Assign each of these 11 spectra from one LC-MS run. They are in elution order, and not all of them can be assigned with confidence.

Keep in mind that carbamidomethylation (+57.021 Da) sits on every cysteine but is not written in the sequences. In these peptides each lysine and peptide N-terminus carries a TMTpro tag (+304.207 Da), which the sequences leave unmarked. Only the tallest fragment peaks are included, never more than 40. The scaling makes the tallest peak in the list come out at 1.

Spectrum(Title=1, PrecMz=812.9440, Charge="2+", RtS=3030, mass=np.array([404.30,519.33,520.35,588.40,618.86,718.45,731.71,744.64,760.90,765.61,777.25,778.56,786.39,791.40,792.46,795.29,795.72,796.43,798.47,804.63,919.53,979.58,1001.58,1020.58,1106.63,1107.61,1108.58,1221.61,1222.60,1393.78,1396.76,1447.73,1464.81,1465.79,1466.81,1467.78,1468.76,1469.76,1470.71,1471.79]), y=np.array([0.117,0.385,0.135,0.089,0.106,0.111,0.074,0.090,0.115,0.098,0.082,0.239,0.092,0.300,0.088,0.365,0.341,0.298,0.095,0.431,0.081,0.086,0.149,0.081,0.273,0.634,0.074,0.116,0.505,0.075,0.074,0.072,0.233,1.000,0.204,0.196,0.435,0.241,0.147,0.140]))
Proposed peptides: {"VDSTTVAVNASTR": "toss-up"}
What each peak is: 404.30 (b1); 519.33 (b2); 520.35 (b2 iso1); 588.40 (b3-H2O); 718.45 (y7); 791.40 (b5-NH3); 792.46 (b5-NH3 iso1); 1001.58 (y10-H2O); 1106.63 (y11); 1221.61 (y12)

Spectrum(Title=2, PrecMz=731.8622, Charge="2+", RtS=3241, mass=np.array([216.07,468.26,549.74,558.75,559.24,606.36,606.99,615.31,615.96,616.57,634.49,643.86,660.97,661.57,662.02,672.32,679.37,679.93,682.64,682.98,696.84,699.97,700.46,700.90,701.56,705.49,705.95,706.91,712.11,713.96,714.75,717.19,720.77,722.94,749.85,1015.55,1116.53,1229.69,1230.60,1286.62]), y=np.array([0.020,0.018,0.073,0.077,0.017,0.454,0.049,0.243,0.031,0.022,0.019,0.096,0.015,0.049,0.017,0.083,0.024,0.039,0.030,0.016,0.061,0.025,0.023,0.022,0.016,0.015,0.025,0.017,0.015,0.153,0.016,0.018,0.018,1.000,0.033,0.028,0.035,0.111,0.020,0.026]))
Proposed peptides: {"YTSACQTIGGT": "very likely"}
Error: +0.3 ppm; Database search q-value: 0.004; Organism: Streptomyces formicae
What each peak is: 722.94 (precursor-H2O++); 1015.55 (b6); 1116.53 (b7); 1229.69 (b8); 1230.60 (b8 iso1); 1286.62 (b9)

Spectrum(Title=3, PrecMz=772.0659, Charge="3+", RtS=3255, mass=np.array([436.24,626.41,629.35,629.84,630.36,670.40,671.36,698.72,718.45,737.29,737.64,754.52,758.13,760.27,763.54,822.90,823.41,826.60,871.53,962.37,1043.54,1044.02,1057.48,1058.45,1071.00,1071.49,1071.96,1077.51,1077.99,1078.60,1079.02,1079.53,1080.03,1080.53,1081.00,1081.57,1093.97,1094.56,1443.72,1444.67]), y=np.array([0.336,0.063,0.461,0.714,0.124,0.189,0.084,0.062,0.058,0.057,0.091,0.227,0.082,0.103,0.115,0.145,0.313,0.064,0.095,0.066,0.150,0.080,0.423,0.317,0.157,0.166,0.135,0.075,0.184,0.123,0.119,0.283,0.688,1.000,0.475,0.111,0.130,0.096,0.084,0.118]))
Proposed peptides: {"SYDTNGDGTLDTYKR": "likely"}
What each peak is: 436.24 (y4++); 629.84 (y8++); 670.40 (b3); 671.36 (b3 iso1); 763.54 (y11-H2O++); 823.41 (y12++); 871.53 (y4); 962.37 (y14++); 1057.48 (b7); 1058.45 (b7 iso1); 1071.00 (b14++); 1443.72 (b11)

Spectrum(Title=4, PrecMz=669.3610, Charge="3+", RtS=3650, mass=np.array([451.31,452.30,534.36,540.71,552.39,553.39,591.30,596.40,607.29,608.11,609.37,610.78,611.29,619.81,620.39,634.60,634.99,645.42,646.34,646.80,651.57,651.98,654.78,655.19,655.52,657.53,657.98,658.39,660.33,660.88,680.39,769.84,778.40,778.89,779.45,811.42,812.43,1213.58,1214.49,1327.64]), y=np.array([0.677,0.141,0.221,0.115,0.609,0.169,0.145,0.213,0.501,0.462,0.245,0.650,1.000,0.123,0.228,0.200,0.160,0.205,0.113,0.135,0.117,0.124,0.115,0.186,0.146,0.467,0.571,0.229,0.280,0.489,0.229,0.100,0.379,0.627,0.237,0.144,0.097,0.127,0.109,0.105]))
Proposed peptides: {"GGSTGFGSEELQTK": "very likely"}
Error: -0.1 ppm; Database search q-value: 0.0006; Organism: Streptomyces formicae
What each peak is: 451.31 (y1); 452.30 (y1 iso1); 552.39 (y2); 553.39 (y2 iso1); 607.29 (b4 or b10++); 654.78 (b11-H2O++); 680.39 (y3); 778.40 (b13++); 811.42 (b6); 812.43 (b6 iso1); 1213.58 (b10); 1214.49 (b10 iso1)

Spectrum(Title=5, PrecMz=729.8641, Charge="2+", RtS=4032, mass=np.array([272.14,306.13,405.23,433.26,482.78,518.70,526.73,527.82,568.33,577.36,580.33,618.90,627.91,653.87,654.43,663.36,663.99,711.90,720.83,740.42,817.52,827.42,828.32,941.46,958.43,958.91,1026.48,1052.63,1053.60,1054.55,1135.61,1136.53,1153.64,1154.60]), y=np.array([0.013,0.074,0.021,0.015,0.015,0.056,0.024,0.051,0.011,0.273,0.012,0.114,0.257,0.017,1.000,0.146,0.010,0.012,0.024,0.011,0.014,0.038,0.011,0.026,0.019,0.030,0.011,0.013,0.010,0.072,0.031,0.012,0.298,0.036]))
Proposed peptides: {"QFCGGSLVTAD": "near certain"}
Error: -0.6 ppm; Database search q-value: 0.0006; Organism: Streptomyces formicae
What each peak is: 306.13 (y3); 405.23 (y4); 433.26 (b1); 580.33 (b2); 720.83 (precursor-H2O++); 740.42 (b3); 941.46 (b6); 1054.55 (b7); 1135.61 (b8-H2O); 1153.64 (b8); 1154.60 (b8 iso1)

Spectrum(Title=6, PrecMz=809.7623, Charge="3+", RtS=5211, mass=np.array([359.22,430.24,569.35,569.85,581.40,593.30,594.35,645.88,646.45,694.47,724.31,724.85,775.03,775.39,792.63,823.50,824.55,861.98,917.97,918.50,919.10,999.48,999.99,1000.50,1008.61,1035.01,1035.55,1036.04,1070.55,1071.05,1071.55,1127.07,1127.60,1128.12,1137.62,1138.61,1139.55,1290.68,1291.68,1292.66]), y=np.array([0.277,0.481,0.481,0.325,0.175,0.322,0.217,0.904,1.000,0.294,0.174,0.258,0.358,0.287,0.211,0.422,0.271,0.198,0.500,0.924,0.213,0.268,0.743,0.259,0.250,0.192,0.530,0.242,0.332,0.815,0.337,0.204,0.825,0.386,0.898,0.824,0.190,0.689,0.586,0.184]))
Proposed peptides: {"LYLEGQEPTEEQLYAAIR": "very likely"}
Error: -0.1 ppm; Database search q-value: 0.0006; Organism: Streptomyces formicae
What each peak is: 359.22 (y3); 430.24 (y4); 581.40 (b2); 593.30 (y5); 645.88 (y11++); 694.47 (b3); 823.50 (b4); 824.55 (b4 iso1); 917.97 (b13++); 999.99 (b14++); 1008.61 (b6); 1035.01 (b15++); 1070.55 (b16++); 1127.07 (b17++); 1137.62 (b7); 1290.68 (y11); 1291.68 (y11 iso1)

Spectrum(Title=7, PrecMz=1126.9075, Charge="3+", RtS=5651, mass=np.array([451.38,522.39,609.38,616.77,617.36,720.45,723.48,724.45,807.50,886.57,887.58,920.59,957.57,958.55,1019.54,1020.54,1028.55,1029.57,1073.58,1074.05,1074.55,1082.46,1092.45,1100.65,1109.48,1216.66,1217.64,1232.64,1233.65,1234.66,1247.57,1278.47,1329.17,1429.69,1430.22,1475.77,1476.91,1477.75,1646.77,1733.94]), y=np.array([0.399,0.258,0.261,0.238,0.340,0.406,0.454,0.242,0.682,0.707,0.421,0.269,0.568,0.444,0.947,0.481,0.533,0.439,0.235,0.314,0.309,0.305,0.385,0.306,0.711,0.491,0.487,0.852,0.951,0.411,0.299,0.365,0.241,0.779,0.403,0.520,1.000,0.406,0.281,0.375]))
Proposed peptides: {"EVGGCIVNVGSVSGLGADWGMAAYNSAK at M+1": "toss-up", "EVGGCIVNVGSVSGLGADWGMAAYN[Deamidated]SAK": "long shot", "EVGGCIVN[Deamidated]VGSVSGLGADWGMAAYNSAK": "long shot"}
What each peak is, taking the likeliest candidate: 451.38 (y1); 522.39 (y2); 609.38 (y3); 616.77 (b9++); 723.48 (y4); 724.45 (y4 iso1); 807.50 (b5); 886.57 (y5); 887.58 (y5 iso1); 920.59 (b6); 957.57 (y6); 958.55 (y6 iso1); 1019.54 (b7); 1020.54 (b7 iso1); 1028.55 (y7); 1029.57 (y7 iso1); 1073.58 (y19++); 1216.66 (y9); 1232.64 (b9); 1475.77 (b12)

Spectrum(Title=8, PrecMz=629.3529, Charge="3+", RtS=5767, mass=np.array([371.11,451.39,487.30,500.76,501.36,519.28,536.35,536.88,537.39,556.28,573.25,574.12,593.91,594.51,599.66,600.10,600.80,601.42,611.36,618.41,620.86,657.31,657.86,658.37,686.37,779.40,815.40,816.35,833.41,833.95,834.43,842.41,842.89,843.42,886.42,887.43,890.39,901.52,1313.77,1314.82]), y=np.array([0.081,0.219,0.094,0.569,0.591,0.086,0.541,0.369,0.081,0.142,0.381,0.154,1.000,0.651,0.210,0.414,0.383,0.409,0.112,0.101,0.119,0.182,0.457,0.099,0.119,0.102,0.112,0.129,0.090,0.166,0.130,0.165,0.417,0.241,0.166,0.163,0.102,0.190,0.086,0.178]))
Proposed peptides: {"LTPLDGVAELPEGSLA": "very likely"}
Error: -0.0 ppm; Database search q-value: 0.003; Organism: Streptomyces formicae
What each peak is: 451.39 (b6++); 500.76 (b7++); 501.36 (b2-H2O); 519.28 (b2); 536.35 (b8++); 573.25 (y6); 574.12 (y6 iso1); 600.80 (b9++); 657.86 (b10++); 686.37 (y7); 815.40 (y8); 833.41 (b14-H2O++); 842.89 (b14++); 886.42 (y9); 901.52 (b6); 1313.77 (b10)

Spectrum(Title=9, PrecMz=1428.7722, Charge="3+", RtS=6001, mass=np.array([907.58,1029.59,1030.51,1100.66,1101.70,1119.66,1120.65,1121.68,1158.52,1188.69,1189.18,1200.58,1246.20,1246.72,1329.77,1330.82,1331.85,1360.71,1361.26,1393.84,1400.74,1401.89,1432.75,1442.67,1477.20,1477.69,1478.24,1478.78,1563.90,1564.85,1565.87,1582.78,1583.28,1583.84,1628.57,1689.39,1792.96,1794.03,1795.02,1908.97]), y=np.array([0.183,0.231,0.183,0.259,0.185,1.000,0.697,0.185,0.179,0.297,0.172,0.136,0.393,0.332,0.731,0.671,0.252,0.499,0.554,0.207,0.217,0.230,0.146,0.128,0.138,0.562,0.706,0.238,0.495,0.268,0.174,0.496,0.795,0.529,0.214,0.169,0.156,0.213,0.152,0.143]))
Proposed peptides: {"SFLTYIASEDGQN[Deamidated]VLKDNDYAPIPDEIITK at M+1": "toss-up", "SFLTYIASEDGQ[Deamidated]NVLKDNDYAPIPDEIITK at M+1": "long shot", "SFLTYIASEDGQNVLKDNDYAPIPDEIITK at M+2": "long shot", "SFLTYIASEDGQNVLKDN[Deamidated]DYAPIPDEIITK at M+1": "long shot"}
The 1 Da shift has two readings: isotope or deamidation.
Organism: Streptomyces formicae
What each peak is, taking the likeliest candidate: 907.58 (y5); 1029.59 (b6); 1030.51 (b6 iso1); 1100.66 (b7); 1101.70 (b7 iso1); 1119.66 (y7); 1120.65 (y7 iso1); 1188.69 (b16++); 1246.20 (b17++); 1329.77 (y9); 1330.82 (y9 iso1); 1360.71 (b19++); 1400.74 (y10); 1401.89 (y10 iso1); 1442.67 (b20++); 1478.24 (b21++); 1563.90 (y11); 1564.85 (y11 iso1); 1583.28 (b23++); 1792.96 (y13); 1794.03 (y13 iso1)

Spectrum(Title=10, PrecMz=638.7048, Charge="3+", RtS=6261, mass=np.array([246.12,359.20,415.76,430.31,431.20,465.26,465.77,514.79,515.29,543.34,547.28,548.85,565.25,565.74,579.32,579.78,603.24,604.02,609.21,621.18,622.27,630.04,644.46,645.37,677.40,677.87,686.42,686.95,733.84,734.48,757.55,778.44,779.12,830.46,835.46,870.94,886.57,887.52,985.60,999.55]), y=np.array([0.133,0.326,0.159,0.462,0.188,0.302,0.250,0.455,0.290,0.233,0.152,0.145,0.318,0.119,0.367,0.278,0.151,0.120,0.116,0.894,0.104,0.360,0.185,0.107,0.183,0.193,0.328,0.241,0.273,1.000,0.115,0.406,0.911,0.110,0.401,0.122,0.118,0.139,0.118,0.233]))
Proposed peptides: {"AGGGPADVVELTLALAR": "very likely"}
Error: +1.0 ppm; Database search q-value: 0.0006
What each peak is: 246.12 (y2); 359.20 (y3); 430.31 (y4); 431.20 (y4 iso1); 465.26 (b8++); 514.79 (b9++); 543.34 (y5); 547.28 (b4); 579.32 (b10++); 644.46 (y6 or b5); 677.40 (b12-H2O++); 686.42 (b12++); 757.55 (y7); 778.44 (b14++); 830.46 (b7); 835.46 (b15++); 870.94 (b16++); 886.57 (y8); 985.60 (y9)

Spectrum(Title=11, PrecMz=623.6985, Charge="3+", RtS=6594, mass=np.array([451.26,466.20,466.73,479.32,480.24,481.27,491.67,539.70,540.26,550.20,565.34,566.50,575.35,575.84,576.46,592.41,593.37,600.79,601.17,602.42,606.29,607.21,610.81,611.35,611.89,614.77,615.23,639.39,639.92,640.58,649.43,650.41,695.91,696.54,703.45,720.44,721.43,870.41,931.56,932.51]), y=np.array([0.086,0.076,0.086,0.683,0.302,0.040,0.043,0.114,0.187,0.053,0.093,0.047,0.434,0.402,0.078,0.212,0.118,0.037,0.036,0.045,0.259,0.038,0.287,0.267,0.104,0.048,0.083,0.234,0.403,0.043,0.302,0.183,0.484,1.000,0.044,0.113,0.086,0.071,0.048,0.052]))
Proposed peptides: {"GLEVVEFAAGIPHLL": "very likely"}
Error: +0.2 ppm; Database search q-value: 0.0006; Organism: Streptomyces formicae
What each peak is: 479.32 (y4); 480.24 (y4 iso1); 540.26 (b7++); 575.35 (b8++); 592.41 (y5); 610.81 (b9++); 639.39 (b10++); 649.43 (y6); 695.91 (b11++); 703.45 (b4); 720.44 (y7); 931.56 (b6)

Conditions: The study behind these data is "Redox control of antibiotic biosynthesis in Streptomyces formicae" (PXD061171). The sample was prepared from Streptomyces formicae. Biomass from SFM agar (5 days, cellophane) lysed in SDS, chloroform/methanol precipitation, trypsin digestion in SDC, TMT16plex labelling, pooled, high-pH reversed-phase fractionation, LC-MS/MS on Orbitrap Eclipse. Conditions of this sample: material: whole-cell biomass; medium: SFM agar; time: 5 days growth. The peptides result from digestion with trypsin. Acquisition details: instrument Orbitrap Eclipse, fragmentation CID. MS2 resolution: low (0.5 m/z tolerance).